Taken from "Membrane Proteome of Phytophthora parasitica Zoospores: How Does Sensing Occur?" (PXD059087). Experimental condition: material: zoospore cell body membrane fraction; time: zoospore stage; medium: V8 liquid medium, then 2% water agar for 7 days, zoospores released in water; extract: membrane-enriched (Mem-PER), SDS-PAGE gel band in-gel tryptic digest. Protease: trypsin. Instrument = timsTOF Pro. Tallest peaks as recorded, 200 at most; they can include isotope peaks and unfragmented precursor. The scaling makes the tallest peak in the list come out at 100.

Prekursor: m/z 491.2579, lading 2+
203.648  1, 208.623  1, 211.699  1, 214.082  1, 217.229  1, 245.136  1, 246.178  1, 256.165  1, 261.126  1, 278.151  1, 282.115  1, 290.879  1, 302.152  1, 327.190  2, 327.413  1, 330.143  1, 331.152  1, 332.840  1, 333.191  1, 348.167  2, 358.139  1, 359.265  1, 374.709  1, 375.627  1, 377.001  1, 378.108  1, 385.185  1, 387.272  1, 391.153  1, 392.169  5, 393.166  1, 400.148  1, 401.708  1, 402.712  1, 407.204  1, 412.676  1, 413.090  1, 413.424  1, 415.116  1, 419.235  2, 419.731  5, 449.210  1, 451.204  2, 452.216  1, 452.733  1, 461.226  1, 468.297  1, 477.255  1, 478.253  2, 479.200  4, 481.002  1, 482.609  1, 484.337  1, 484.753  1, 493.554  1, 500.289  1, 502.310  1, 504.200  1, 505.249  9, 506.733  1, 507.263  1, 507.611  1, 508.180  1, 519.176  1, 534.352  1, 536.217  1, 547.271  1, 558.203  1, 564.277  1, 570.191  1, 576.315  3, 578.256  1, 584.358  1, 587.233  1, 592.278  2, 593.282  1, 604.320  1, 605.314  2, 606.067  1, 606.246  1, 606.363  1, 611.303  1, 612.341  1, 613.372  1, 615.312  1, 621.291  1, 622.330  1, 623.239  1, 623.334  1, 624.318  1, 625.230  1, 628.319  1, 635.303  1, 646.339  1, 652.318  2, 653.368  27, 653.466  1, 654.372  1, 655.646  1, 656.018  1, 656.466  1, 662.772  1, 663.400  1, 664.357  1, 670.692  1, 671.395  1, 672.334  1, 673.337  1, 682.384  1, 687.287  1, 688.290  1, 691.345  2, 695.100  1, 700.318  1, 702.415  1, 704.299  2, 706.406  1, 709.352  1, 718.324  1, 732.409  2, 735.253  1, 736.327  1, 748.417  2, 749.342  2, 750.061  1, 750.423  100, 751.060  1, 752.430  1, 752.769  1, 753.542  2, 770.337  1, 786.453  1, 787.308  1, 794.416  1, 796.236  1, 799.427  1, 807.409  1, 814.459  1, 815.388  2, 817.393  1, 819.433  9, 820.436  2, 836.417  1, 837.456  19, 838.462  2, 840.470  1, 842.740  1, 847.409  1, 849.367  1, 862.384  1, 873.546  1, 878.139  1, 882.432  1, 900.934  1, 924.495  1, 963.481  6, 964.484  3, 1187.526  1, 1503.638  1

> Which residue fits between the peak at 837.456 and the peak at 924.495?
That is a gap of 87.039, so it matches serine (S) (residue mass 87.032).

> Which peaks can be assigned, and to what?
* 246.178 = y2 +VK
* 359.265 = y3 +I
* 653.368 = y5 +YM
* 327.190 = y5^2
* 750.423 = y6 +P
* 837.456 = y7 +S
* 419.235 = y7^2
* 924.495 = y8 +S
* 623.239 = b6
* 736.327 = b7 +I
* 819.433 = y7-H2O
* 214.082 = b3-H2O
* 718.324 = b7-H2O
* 817.393 = b8-H2O
* 261.126 = internal PY
* 479.200 = internal SPYM
* 505.249 = internal PYMI
* 507.263 = internal YMIV
* 604.320 = internal PYMIV
* 654.372 = y5 isotope
* 820.436 = y7-H2O isotope
* 838.462 = y7 isotope

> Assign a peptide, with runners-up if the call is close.
GSSPYMIVK, probability 0.98